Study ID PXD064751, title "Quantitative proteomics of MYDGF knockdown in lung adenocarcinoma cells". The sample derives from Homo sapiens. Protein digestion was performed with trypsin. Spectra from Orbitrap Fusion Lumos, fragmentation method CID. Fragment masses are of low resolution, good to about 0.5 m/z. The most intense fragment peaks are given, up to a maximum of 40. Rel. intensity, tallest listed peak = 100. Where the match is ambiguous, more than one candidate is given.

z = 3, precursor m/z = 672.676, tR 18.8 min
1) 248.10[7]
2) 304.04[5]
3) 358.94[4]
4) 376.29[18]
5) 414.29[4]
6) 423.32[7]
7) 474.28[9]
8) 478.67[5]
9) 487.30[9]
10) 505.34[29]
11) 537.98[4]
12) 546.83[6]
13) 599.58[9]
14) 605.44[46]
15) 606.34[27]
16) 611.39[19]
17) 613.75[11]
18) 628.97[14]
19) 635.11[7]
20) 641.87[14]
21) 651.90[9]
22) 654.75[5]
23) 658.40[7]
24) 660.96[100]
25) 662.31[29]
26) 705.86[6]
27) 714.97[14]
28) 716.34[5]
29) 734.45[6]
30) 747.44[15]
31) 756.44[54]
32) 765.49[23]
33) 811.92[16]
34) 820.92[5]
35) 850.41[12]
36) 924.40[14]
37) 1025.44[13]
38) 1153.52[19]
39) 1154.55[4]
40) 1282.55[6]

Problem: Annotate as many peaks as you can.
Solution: 660.96 [y9(2+)], 756.44 [b13(2+)], 605.44 [y13-H2O(3+)], 505.34 [y2], 606.34 [y3], 611.39 [y13(3+)], 1153.52 [b10], 376.29 [y1], 811.92 [b14-H2O(2+)], 747.44 [b13-H2O(2+)], 641.87 [b11(2+)], 924.40 [b8], 1025.44 [b9], 651.90 [y9-H2O(2+)], 487.30 [y2-H2O], 635.11 [y14(3+)], 734.45 [y4], 705.86 [b12(2+)], 1282.55 [b11], 546.83 [y7(2+)], 820.92 [b14(2+)], 716.34 [y4-H2O], 1154.55 [b10 isotope], 537.98 [y7-H2O(2+)]

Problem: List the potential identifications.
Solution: (ac)-AAPEERDLTQEQTEK(tmt)
Confidence: 99%